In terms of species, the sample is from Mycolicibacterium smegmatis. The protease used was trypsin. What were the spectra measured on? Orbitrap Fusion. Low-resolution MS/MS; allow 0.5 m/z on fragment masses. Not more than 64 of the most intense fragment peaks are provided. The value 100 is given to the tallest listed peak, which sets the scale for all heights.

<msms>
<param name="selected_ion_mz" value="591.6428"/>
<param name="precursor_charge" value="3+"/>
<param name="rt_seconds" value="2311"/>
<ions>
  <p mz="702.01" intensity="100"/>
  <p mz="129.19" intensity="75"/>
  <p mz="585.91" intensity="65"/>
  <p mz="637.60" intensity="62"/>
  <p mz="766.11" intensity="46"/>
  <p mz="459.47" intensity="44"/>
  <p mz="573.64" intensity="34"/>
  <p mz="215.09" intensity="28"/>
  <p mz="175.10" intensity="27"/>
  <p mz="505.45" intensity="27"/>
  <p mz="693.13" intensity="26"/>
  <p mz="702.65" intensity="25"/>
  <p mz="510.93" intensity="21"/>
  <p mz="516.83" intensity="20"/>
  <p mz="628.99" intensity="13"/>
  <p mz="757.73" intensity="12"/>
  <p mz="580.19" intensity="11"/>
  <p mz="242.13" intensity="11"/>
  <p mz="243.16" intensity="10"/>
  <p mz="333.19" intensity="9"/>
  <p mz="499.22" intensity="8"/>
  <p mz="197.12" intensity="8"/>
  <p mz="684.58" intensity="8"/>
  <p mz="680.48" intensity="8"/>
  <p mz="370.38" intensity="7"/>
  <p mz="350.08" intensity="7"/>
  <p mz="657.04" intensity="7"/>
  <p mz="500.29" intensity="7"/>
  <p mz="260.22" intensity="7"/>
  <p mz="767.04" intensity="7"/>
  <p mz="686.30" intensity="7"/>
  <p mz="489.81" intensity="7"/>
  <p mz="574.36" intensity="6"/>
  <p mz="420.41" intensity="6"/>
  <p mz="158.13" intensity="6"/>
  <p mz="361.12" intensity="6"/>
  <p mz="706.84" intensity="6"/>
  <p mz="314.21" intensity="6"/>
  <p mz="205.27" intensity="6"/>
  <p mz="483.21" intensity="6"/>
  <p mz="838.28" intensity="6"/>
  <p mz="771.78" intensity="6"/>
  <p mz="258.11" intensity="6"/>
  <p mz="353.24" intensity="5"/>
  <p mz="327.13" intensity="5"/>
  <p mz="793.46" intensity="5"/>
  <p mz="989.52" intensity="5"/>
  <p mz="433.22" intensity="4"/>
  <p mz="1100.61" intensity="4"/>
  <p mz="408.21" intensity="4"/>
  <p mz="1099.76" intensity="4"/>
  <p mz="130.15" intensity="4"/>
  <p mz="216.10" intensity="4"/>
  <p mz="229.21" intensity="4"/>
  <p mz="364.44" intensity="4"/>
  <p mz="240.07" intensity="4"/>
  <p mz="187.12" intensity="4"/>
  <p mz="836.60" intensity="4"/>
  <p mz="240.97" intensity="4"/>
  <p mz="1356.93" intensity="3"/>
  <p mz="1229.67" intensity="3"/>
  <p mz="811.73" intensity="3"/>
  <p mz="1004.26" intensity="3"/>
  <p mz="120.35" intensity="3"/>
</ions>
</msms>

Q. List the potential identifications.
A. ELKEQLDTLRGEADR
Certainty: confident, 99%

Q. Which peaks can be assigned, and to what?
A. y1-NH3+ (158.13), y1+ (175.10), a2+ (215.09), b3-H2O+ (353.24), y3+ (361.12), y8++ (459.47), b4-NH3+ (483.21), y13+++ (510.93), y9++ (516.83), y10++ (573.64), parent-H2O+++ (585.91), y11++ (637.60), y6-NH3+ (686.30), y12-H2O++ (693.13), y12++ (702.01), b12++ (706.84), y13-NH3++ (757.73), y13++ (766.11)

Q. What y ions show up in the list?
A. y1, y3, y8, y9, y10, y11, y12 and y13.

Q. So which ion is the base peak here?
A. m/z 702.01 is due to y12++, that is, the last 12 residues (EQLDTLRGEADR), charge 2+.

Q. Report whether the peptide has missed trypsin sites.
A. 2: after K3 and R10.